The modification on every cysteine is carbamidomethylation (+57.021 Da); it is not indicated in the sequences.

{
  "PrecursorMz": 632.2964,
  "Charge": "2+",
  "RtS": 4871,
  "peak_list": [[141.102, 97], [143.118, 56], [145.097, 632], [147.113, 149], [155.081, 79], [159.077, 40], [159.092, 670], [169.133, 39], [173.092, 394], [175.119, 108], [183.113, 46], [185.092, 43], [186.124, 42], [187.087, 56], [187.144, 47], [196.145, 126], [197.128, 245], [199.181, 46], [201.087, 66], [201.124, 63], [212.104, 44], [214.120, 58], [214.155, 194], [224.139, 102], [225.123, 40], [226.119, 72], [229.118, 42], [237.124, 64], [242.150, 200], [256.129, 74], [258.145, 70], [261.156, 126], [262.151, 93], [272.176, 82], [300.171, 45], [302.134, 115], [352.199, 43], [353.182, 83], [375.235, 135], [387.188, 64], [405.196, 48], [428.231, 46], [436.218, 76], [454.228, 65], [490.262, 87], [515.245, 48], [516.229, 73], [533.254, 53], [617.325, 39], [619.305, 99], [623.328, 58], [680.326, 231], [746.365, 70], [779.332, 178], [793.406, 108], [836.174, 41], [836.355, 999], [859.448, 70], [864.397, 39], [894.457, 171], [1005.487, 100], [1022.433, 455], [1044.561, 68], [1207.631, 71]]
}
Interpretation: GALWGCEDISR
Match confidence: secure, 99%
Molecular formula: C53H82N16O18S
Theoretical neutral mass: 1262.5714 Da
Share of listed intensity explained: 45%
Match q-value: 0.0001
What each peak is:
* 159.092 = imm. W
* 175.119 = y(1)
* 183.113 = internal IS-H2O
* 201.124 = internal IS
* 214.155 = a(3)
* 224.139 = b(3)-H2O
* 229.118 = internal DI
* 242.150 = b(3)
* 262.151 = y(2)
* 272.176 = internal LW-CO
* 300.171 = internal LW
* 375.235 = y(3)
* 428.231 = b(4)
* 490.262 = y(4)
* 619.305 = y(5)
* 779.332 = y(6)
* 836.355 = y(7)
* 1022.433 = y(8)

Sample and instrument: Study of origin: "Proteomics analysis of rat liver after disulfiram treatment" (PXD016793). The biological material was derived from Rattus norvegicus. Recorded for this sample: strain: Sprague-Dawley; material: liver; treatment: disulfiram; dose: 100 mg/kg body weight; medium: standard diet; time: 12 weeks. Proteins were proteolysed with trypsin. Measured on Q Exactive (HCD).